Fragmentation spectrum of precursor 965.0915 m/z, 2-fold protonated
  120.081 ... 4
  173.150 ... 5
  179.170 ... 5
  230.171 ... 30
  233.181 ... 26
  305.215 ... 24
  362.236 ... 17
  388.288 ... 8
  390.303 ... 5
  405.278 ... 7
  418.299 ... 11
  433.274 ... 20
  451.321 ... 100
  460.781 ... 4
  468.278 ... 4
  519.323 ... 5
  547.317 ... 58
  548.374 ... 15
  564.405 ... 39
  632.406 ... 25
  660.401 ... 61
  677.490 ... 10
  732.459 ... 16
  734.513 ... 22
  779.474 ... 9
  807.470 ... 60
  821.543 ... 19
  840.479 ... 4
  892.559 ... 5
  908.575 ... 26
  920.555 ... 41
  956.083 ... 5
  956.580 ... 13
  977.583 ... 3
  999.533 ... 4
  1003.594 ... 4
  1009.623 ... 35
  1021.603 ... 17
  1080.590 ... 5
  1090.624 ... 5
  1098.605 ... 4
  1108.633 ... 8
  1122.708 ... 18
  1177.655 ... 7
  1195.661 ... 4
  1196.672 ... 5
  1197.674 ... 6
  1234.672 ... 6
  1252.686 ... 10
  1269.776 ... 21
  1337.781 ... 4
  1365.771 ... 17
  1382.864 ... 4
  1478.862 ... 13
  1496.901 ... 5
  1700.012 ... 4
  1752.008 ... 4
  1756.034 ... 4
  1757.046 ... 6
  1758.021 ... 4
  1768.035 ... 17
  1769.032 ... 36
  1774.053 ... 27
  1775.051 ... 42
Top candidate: [TMTpro]-GANIFLTSSGLIK[TMTpro]
Confidence: confident, 99%
Could also be: none close
Modifications: a TMTpro tag on the N-terminus and a TMTpro tag on K13; Formula: C76[13C]14H151N17[15N]4O24; Calculated monoisotopic mass: 1928.1592 Da; Backbone bonds with an ion: 12 of 12; Protein match: Mitogen-activated protein kinase kinase kinase 4 (MAP3K4, Q9Y6R4); Residues: 1466-1478; Taxon: Homo sapiens; Observed mass: 1928.168 Da; Residues the ladder does not order: none
Identified fragments:
- y1, 451.321
- y2, 564.405
- y3, 677.490
- y4, 734.513
- y5, 821.543
- y6, 908.575
- y7, 1009.623
- y8, 1122.708
- y9, 1269.776
- y10, 1382.864
- y11, 1496.901
- b1, 362.236
- b2, 433.274
- b3, 547.317
- b4, 660.401
- b5, 807.470
- b6, 920.555
- b7, 1021.603
- b8, 1108.633
- b9, 1195.661
- b10, 1252.686
- b11, 1365.771
- b12, 1478.862
- b7-H2O, 1003.594
- b8-H2O, 1090.624
- b9-H2O, 1177.655
- b10-H2O, 1234.672
- a2, 405.278
- a3, 519.323
- a4, 632.406
- a5, 779.474
- a6, 892.559
- a11, 1337.781
- p-H2O++, 956.083
- p-NH3++, 956.580
- immonium F, 120.081
- tag ion, 305.215
- b9 M+1, 1196.672
- b9 M+2, 1197.674

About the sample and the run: Material from Homo sapiens was analysed. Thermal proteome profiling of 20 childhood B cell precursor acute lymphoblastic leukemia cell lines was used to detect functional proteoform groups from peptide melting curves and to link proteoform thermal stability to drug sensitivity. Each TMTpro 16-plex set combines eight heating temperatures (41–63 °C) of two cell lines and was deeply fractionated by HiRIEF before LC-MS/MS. Cells heated 3 min at 8 temperatures (41–63 °C), freeze-thaw lysis, soluble fraction digested with Lys-C/trypsin, TMTpro 16-plex labeled (two cell lines per set), HiRIEF fractionation (pI 3-10), nanoLC C18 on Q Exactive HF, DDA top5 HCD. Conditions of this sample: material: cells; health: childhood B cell precursor acute lymphoblastic leukemia; extract: soluble protein after heat treatment; fraction: 56. The proteins were cleaved with trypsin. Instrument: Q Exactive HF; fragmentation: HCD.